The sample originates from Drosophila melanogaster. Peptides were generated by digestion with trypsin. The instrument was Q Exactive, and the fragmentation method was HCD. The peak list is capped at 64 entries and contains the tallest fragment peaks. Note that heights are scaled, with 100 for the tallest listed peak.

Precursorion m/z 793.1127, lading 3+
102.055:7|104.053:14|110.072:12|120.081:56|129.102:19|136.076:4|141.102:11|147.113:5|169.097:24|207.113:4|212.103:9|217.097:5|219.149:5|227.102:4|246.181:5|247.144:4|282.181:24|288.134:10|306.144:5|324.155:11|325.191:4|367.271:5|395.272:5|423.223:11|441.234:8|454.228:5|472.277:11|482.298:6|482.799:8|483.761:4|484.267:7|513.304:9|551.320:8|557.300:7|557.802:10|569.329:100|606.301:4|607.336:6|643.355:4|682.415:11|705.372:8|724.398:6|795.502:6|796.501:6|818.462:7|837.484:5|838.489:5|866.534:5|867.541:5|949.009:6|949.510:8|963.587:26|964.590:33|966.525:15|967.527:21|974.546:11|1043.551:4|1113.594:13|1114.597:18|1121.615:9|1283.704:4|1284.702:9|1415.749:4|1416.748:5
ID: KLVGDPNLEFVAMPALLPPEVK
Reliability: 0.99
Mods: none
Theoretical neutral mass: 2376.3127 Da
Cleavages seen: 14 of 21
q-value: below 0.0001
Protein match: GTP-binding nuclear protein Ran (Ran, Q9VZ23)
Position in protein: 167-188
Organism: Drosophila melanogaster
Observed mass: 2376.316 Da
Order not fixed by the main ion series: K1-D5, P6-N7, V11-A12, P19-E20
Fragment matches:
* 102.055 = E immonium
* 104.053 = M immonium
* 120.081 = F immonium
* 129.102 = y1-H2O
* 141.102 = internal PA-CO
* 147.113 = y1
* 169.097 = internal PA
* 212.103 = internal PN
* 219.149 = internal FV-CO
* 227.102 = internal PE
* 246.181 = y2
* 247.144 = internal FV
* 282.181 = internal PAL
* 306.144 = internal PPE-H2O
* 324.155 = internal PPE
* 423.223 = internal PPEV
* 454.228 = internal PNLE
* 472.277 = y4
* 482.298 = y9^2+
* 513.304 = b5
* 551.320 = y5-H2O
* 557.300 = b10^2+
* 557.802 = b10^2+ isotope
* 569.329 = y5
* 682.415 = y6
* 724.398 = b7
* 795.502 = y7
* 818.462 = y15-H2O^2+
* 837.484 = b8
* 838.489 = b8 isotope
* 866.534 = y8
* 963.587 = y9
* 966.525 = b9
* 1113.594 = b10
* 1283.704 = b12